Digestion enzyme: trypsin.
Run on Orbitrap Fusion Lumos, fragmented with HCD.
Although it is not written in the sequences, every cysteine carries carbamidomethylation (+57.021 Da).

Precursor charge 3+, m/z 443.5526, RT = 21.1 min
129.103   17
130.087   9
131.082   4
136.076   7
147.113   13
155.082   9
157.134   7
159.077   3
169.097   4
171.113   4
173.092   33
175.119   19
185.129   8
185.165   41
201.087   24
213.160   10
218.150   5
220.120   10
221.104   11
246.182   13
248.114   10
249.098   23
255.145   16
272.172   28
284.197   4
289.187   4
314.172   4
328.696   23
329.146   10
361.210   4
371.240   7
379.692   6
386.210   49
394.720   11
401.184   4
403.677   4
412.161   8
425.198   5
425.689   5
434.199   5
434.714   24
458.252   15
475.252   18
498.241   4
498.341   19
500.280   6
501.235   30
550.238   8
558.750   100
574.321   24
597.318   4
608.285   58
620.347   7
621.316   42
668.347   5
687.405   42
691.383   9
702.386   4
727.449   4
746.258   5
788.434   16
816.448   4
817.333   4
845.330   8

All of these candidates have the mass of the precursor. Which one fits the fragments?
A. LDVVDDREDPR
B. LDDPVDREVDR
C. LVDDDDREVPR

C.

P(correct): 99%
What each peak is: 175.119 (y1), 185.165 (a2), 213.160 (b2), 255.145 (y2-NH3), 272.172 (y2), 328.696 (y5^2), 371.240 (y3), 386.210 (y6^2), 434.714 (y7-H2O^2), 500.280 (y4), 501.235 (y8^2), 550.238 (y9-NH3^2), 558.750 (y9^2), 608.285 (y10^2)
Likely co-fragmented peptide: AELVNDVK, charge 2, m/z 444.25; its peaks: 147.113 (y1), 201.087 (b2), 246.182 (y2), 314.172 (b3), 361.210 (y3), 475.252 (y4), 574.321 (y5), 687.405 (y6), 816.448 (y7)